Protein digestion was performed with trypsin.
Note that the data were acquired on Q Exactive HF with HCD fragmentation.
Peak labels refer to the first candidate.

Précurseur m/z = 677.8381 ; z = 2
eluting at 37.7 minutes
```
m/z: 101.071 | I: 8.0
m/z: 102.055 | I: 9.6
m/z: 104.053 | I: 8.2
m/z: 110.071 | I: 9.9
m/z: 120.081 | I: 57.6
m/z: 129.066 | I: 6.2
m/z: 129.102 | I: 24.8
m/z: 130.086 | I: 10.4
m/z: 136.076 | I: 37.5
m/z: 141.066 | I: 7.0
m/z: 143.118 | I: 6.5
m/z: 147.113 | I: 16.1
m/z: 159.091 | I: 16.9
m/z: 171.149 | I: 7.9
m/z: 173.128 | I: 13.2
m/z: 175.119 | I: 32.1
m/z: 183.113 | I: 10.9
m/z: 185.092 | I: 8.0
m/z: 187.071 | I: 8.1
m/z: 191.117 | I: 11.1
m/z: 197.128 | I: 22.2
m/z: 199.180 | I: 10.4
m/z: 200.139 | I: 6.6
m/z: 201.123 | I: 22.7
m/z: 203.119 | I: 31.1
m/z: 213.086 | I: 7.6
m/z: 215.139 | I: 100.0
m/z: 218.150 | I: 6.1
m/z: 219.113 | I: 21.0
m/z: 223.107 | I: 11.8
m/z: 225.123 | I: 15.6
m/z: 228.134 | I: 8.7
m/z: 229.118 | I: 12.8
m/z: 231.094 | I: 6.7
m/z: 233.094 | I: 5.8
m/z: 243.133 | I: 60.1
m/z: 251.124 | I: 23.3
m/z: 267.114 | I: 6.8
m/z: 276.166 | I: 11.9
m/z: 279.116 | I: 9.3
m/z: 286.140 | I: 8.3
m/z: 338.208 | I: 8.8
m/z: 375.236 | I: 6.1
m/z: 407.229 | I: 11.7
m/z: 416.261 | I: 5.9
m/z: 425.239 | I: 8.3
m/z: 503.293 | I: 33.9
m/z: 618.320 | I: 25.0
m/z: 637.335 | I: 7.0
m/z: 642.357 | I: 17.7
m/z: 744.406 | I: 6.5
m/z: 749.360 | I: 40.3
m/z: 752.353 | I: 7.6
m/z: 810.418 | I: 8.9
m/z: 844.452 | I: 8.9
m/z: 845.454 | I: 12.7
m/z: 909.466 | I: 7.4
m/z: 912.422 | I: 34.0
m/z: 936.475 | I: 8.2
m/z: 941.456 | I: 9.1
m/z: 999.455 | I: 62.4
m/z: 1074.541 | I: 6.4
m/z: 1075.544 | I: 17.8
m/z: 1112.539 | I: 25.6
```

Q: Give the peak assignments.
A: 101.071 = immonium Q, 102.055 = a_1, 104.053 = immonium M, 136.076 = immonium Y, 173.128 = int(LS-CO), 175.119 = y_1, 183.113 = int(LS-H2O), 200.139 = int(QV-CO), 201.123 = int(LS), 215.139 = a_2, 225.123 = b_2-H2O, 228.134 = int(QV), 243.133 = b_2, 276.166 = y_2, 338.208 = b_3-H2O, 375.236 = y_3, 425.239 = b_4-H2O, 503.293 = y_4, 618.320 = y_5, 749.360 = y_6, 912.422 = y_7, 999.455 = y_8, 1112.539 = y_9

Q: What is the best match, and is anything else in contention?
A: ELLSYMDQVTR (99%)

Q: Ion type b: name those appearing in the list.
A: b2.

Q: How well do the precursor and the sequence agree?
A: Error in ppm: +1.3 (calculated m/z 677.8372).

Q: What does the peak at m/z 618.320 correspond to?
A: m/z 618.320 = y_5; the last 5 residues (DQVTR), charge 1+.

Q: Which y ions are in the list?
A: y1, y2, y3, y4, y5, y6, y7, y8 and y9.